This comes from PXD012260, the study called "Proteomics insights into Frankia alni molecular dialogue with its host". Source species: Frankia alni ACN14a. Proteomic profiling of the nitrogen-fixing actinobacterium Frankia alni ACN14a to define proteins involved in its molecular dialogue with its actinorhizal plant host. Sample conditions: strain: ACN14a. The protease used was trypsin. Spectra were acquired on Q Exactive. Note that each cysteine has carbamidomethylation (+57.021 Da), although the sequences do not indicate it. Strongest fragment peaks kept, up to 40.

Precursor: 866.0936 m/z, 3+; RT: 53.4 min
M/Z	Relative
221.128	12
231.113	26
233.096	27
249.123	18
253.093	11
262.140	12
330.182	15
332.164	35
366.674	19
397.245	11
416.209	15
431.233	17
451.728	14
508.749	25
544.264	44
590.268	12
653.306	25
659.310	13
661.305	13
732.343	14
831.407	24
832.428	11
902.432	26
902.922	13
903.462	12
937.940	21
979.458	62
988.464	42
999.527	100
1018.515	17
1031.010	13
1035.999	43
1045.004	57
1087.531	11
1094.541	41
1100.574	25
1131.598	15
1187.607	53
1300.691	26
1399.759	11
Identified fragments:
- y3 +TAA, 262.140
- b2 +HD, 253.093
- b5 +TVH, 590.268
- b6 +A, 661.305
- b7 +A, 732.343
- b7(2+), 366.674
- b8 +V, 831.407
- b8(2+), 416.209
- b9(2+) +A, 451.728
- b10(2+) +N, 508.749
- b11 +A, 1087.531
- b11(2+), 544.264
- b19(2+), 937.940
- b20(2+) +T, 988.464
- b21(2+) +L, 1045.004
- b22(2+) +V, 1094.541
- b20-H2O(2+), 979.458
- b21-H2O(2+), 1035.999
- int. FT-CO, 221.128
- int. FT-H2O, 231.113
- int. FT, 249.123
ID: HDTVHAAVANAFGFGGHNATLVFTAA
Certainty: 99%
Modifications: none | Chemical formula: C117H170N34O34 | Monoisotopic mass: 2595.2619 Da | Share of listed intensity explained: 53% | Bond coverage: 13 of 25 | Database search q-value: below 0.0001 | Protein: 3-oxoacyl-[acyl-carrier-protein] synthase 1 (Beta-ketoacyl-ACP synthase 1) (KAS 1) (fabF, Q0RJL7) | Protein positions: 366-391 | Neutral mass: 2595.259 Da | Order taken from the database: H1-D2, T3-H5, F12-A19, T24-A26